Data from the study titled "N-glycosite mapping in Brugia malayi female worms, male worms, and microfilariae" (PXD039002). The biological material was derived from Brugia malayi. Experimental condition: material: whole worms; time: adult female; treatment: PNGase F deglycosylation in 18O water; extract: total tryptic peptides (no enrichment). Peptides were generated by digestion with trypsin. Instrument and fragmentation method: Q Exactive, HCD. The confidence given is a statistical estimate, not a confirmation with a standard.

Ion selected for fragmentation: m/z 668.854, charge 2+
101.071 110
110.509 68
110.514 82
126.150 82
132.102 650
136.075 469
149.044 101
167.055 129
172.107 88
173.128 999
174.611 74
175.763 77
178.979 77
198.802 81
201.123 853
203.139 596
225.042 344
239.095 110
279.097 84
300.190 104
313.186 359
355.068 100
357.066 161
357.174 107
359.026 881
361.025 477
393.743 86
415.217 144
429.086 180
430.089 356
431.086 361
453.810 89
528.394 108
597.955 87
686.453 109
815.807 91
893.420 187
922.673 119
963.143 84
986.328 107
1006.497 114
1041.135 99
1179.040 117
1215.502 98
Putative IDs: {"SLVDSLYDIQAL": 0.99}
Mods: none | Calculated mass: 1335.6922 Da | Backbone bonds with an ion: 7 of 11 | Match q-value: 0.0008 | Protein: Choline O-acetyltransferase (bma-cha-1, A0A0H5SEW5) | Protein positions: 636-647 | Organism: Brugia malayi | Termini: one end was not made by the enzyme
Identified fragments: Imm-Q = 101.071 | y(1) = 132.102 | Imm-Y = 136.075 | a(2) = 173.128 | b(2) = 201.123 | y(2) = 203.139 | int. YD = 279.097 | b(3) = 300.190 | y(3)-H2O = 313.186 | int. DIQ = 357.174 | b(4) = 415.217 | b(8) = 893.420 | b(9) = 1006.497